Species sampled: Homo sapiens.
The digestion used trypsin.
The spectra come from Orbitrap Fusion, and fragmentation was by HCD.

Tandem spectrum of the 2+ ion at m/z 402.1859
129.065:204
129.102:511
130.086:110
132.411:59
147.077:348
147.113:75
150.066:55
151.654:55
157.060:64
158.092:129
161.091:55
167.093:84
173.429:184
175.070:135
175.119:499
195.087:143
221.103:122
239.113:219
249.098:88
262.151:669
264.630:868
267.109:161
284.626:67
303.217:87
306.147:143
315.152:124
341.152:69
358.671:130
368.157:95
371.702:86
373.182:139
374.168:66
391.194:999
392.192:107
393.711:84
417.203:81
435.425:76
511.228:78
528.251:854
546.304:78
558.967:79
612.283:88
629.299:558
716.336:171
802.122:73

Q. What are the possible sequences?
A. SSTHESR
Conf.: 99%
Other contenders: nothing close

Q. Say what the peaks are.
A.
175.119 → y_1
262.151 → y_2
391.194 → y_3
528.251 → y_4
264.630 → y_4++
629.299 → y_5
315.152 → y_5++
716.336 → y_6
358.671 → y_6++
175.070 → b_2
158.092 → y_1-NH3
373.182 → y_3-H2O
374.168 → y_3-NH3
511.228 → y_4-NH3
612.283 → y_5-NH3
306.147 → y_5-H2O++
157.060 → b_2-H2O
147.077 → a_2
221.103 → internal TH-H2O
239.113 → internal TH
249.098 → internal HE-H2O
267.109 → internal HE
368.157 → internal THE

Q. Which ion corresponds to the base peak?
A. The peak at m/z 391.194 is y_3: the last 3 residues (ESR), charge 1+.